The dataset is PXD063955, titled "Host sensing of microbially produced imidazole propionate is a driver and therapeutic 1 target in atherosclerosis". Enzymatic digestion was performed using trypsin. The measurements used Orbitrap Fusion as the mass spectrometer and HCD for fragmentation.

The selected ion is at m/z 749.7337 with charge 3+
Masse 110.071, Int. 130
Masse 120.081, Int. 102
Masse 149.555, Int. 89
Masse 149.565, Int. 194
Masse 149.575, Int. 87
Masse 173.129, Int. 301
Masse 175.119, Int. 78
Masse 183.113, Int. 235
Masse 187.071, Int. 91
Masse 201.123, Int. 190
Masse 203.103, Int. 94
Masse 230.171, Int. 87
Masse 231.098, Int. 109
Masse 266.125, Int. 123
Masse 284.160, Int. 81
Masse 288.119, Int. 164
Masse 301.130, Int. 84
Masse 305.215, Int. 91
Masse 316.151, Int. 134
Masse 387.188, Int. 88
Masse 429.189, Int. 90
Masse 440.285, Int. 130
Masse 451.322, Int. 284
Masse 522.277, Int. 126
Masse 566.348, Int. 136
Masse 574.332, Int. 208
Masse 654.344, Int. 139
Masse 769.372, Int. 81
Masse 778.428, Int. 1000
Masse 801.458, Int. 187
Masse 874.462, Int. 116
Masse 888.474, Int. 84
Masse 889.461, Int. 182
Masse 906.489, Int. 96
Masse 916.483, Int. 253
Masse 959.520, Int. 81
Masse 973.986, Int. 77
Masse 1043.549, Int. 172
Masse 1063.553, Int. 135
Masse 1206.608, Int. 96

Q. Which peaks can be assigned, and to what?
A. immonium H (110.071); a2 (173.129); b2-H2O (183.113); internal EG (187.071); b2 (201.123); internal TE-CO (203.103); internal TE (231.098); internal HQ (266.125); internal TEG (288.119); internal YH (301.130); cleaved tag (305.215); internal TDV (316.151); b4 (387.188); internal YHQ (429.189); y1 (451.322); y6++ (522.277); y2 (566.348); y4 (778.428); y12++ (874.462); y5-H2O (888.474); y5-NH3 (889.461); y5 (906.489); y14++ (959.520); y6 (1043.549); y7 (1206.608)

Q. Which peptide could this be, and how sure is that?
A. VTEGLTDVILYHQPDDK(tmtpro)
Chance of being right: 99%

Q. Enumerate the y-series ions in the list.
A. y1, y2, y4, y5, y6, y7, y12 and y14.

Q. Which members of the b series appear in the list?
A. b2 and b4.

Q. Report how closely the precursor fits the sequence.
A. Error in ppm: +1.7 (calculated m/z 749.7324).

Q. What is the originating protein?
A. Heterogeneous nuclear ribonucleoprotein Q (Syncrip, Q7TMK9), residues 266 to 282.